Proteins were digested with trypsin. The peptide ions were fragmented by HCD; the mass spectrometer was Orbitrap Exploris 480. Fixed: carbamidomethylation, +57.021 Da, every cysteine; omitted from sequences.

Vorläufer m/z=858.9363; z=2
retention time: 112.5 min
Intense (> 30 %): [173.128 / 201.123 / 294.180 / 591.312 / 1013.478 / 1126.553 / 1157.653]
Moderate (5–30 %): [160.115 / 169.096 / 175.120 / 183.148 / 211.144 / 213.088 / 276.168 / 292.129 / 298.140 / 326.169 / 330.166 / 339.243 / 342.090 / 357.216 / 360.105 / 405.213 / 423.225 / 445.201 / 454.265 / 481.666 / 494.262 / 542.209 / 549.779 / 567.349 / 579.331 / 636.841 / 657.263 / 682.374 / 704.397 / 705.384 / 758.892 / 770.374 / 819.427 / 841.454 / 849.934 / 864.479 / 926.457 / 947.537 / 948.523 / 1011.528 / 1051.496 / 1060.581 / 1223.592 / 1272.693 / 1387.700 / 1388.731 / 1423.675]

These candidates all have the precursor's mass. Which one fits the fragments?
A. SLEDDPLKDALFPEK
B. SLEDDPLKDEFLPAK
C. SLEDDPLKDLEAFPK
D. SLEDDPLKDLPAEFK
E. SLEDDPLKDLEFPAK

The answer is SLEDDPLKDLPAEFK, option D.

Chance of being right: 0.99
Assigned peaks: a2 173.128, y2 294.180, y5 591.312, b2 201.123, y10 1157.653, b10 1126.553, b9 1013.478, y10++ 579.331, y8 947.537, internal PAE 298.140, y7 819.427, y6 704.397, internal PLKDL 567.349, y3-H2O 405.213, internal EDD 360.105, y2-H2O 276.168, b4 445.201, internal EDD-H2O 342.090, y12 1387.700, y11++ 636.841, internal PL-CO 183.148, internal DPLK 454.265, b13 1423.675, y11 1272.693, y13++ 758.892, y3 423.225, precursor-H2O++ 849.934, y4 494.262, b3 330.166, b6 657.263, internal PA 169.096, internal DPL 326.169, b5-H2O 542.209, b11 1223.592, internal PL 211.144, internal DP 213.088